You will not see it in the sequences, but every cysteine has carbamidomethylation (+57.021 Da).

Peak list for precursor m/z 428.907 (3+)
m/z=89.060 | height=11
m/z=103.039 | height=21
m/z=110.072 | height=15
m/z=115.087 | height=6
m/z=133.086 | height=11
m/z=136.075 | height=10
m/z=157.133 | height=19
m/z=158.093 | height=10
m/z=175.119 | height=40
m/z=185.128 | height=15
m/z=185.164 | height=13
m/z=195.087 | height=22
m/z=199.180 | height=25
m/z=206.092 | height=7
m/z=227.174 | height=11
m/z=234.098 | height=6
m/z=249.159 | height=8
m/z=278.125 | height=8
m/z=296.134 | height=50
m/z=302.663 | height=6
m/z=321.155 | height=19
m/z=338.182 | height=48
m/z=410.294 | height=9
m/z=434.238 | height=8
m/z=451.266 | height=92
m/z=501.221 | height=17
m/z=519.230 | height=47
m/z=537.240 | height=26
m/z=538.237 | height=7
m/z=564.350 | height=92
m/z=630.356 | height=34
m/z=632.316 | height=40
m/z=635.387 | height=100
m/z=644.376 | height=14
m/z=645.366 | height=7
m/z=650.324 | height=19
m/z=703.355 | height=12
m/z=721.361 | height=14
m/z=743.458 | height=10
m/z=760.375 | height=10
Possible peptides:
1. GHTPGSIALLYR: 99%
Elemental formula: C58H93N17O16 | From protein: Beta-lactamase class B (RAM_31190, A0A9R0UBG7) | Position in protein: 140-151 | Organism: Amycolatopsis mediterranei | Precursor neutral mass: 1283.699 Da | Order taken from the database: G1-H2, P4-S6
Fragment annotation:
y_1: 175.119
y_2: 338.182
y_3: 451.266
y_4: 564.350
y_5: 635.387
b_2: 195.087
b_3: 296.134
b_6: 537.240
b_7: 650.324
b_8: 721.361
y_1-NH3: 158.093
y_2-NH3: 321.155
y_3-NH3: 434.238
b_3-H2O: 278.125
b_6-H2O: 519.230
b_7-H2O: 632.316
b_8-H2O: 703.355
int IA-CO: 157.133
int IA: 185.128
int LL-CO: 199.180
int LL: 227.174
imm(H): 110.072
imm(Y): 136.075

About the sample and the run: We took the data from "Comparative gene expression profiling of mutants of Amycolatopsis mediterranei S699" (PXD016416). Derived from Amycolatopsis mediterranei S699. Sample conditions: material: cells. Digest: trypsin. Spectra were acquired on Q Exactive.